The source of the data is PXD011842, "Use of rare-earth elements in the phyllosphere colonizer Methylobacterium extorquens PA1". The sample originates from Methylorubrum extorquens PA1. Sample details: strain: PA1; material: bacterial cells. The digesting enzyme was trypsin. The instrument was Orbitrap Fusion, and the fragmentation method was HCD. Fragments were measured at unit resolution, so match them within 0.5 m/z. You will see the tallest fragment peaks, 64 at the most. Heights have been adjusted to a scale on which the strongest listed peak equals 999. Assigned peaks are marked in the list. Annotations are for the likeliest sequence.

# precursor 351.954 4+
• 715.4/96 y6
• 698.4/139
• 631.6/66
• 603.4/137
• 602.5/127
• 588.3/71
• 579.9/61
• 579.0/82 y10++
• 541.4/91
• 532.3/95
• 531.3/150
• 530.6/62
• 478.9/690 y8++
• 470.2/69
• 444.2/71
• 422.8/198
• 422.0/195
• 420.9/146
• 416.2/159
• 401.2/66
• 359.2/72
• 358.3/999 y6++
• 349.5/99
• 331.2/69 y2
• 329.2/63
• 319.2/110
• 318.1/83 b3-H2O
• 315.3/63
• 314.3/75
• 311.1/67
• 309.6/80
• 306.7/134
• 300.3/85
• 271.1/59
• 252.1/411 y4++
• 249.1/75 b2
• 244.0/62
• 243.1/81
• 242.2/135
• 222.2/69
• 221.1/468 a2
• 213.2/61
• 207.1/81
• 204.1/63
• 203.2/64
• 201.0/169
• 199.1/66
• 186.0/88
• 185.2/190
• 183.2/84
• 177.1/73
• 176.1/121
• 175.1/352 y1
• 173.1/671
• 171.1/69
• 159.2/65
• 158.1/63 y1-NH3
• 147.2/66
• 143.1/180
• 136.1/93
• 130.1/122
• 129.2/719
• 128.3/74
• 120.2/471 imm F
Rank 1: TFSILKPDATRR - 99%
Modified residues: none | Molecular formula: C62H105N19O18 | Theoretical neutral mass: 1403.7885 Da | Cleavages seen: 6 of 11 | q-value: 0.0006 | Protein: Nucleoside diphosphate kinase (ndk, A9W4A4) | Protein positions: 6-17 | Order not shown by the fragments: T1-F2, S3-I4, L5-K6, P7-D8, A9-T10